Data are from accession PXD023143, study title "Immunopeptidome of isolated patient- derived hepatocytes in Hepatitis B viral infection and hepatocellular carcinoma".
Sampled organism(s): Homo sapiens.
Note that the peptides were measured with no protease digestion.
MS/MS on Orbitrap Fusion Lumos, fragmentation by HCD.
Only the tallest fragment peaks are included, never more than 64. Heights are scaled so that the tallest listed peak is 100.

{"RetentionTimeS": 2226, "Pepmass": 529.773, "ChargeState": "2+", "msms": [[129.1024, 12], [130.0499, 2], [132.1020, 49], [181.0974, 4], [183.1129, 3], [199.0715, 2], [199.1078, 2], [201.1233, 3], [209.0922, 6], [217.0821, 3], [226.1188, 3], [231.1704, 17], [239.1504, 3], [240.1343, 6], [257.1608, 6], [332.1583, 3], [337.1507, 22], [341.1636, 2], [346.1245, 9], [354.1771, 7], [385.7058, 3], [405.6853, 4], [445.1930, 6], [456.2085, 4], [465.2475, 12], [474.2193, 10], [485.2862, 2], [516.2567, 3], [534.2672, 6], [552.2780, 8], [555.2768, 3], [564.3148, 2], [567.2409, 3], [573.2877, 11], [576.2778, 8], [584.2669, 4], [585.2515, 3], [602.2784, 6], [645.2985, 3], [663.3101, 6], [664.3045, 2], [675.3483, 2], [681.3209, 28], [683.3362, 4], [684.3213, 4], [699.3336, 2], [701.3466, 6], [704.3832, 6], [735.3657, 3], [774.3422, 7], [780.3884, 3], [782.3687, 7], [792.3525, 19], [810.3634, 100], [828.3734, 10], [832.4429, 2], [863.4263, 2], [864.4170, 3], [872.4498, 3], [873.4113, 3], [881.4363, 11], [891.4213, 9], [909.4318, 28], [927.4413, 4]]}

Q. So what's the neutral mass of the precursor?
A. 1057.531 Da, obtained as 2 × (m/z − 1.00728).

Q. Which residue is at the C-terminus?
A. Leucine or isoleucine, L/I.

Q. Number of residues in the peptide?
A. A total of 9 residues.

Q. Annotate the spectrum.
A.
y(1)	132.1020
y(2)	231.1704
y(6)	704.3832
y(7)	832.4429
y(8)²⁺	465.2475
b(6)	699.3336
b(7)	828.3734
b(8)	927.4413
b(2)-H2O	209.0922
b(3)-H2O	337.1507
b(5)-H2O	552.2780
b(6)-H2O	681.3209
b(6)-H2O²⁺	341.1636
b(7)-H2O	810.3634
b(7)-H2O²⁺	405.6853
b(8)-H2O	909.4318
a(2)	199.1078
internal SE-H2O	199.0715
internal SE	217.0821
internal PQ	226.1188
internal QK	257.1608
internal SEE	346.1245
internal SEEV	445.1930
internal KSEE	474.2193

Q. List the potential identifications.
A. EPQKSEEVL, confident